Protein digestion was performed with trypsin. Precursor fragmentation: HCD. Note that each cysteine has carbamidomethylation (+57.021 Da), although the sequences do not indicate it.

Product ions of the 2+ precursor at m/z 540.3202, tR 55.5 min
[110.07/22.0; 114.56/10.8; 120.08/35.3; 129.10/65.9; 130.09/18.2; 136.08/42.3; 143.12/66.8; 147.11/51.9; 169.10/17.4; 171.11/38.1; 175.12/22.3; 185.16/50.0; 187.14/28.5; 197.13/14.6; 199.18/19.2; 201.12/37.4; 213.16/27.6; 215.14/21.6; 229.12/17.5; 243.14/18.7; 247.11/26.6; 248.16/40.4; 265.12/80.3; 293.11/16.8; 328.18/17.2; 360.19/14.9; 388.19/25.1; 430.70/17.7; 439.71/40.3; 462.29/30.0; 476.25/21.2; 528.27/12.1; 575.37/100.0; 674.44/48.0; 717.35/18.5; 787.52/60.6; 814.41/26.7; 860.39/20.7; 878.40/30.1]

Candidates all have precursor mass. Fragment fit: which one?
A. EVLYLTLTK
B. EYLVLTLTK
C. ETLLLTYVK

Candidate B. Matched b and y ions: 5 for A, 7 for B and 1 for C.

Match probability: 0.99
Interpreted peaks: 575.37 -> y5, 265.12 -> a2, 129.10 -> y1-18, 787.52 -> y7, 147.11 -> y1, 185.16 -> int. LV-28, 674.44 -> y6, 136.08 -> Y immonium, 248.16 -> y2, 462.29 -> y4, 187.14 -> int. LT-28, 213.16 -> int. LV, 388.19 -> b3-18, 215.14 -> int. LT, 130.09 -> y1-17, 293.11 -> b2, 197.13 -> int. LT-18